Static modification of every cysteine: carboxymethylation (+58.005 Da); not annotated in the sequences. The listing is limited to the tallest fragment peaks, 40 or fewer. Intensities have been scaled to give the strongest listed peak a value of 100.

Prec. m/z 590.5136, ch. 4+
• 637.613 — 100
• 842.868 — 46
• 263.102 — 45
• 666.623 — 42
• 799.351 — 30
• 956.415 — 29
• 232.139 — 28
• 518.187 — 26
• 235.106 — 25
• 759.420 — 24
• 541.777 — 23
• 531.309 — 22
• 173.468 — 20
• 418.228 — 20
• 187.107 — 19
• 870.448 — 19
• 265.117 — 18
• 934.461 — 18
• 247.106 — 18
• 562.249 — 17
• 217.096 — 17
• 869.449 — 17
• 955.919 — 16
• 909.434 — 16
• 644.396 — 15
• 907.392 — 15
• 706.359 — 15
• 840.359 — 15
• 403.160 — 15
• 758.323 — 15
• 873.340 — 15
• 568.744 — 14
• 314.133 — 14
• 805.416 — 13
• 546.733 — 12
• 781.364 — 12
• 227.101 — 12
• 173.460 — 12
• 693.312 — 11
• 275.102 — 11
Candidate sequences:
* FDVSPESPDHYLVDHCIDGR - 0.99
PTMs: only the fixed ones; Share of listed intensity explained: 55%; Cleavages seen: 10 of 19; Order taken from the database: F1-D2, P8-D9, H10-V13, H15-D18, G19-R20
Peak identities: {"187.107": "internal VS", "227.101": "internal PE", "232.139": "y2", "235.106": "a2", "263.102": "b2", "314.133": "internal SPE", "562.249": "y14^3+", "637.613": "y16^3+", "666.623": "y17^3+", "693.312": "y11^2+", "758.323": "y6", "799.351": "y13^2+", "842.868": "y14^2+", "873.340": "y7", "907.392": "y15^2+", "955.919": "y16^2+", "956.415": "y16^2+ isotope"}

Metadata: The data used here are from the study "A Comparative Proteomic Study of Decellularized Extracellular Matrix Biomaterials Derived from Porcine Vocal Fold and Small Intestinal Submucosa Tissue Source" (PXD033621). Sampled organism(s): Sus scrofa. The sample: material: vocal fold; treatment: decellularized. Digest: trypsin. Acquisition was done on Orbitrap Fusion.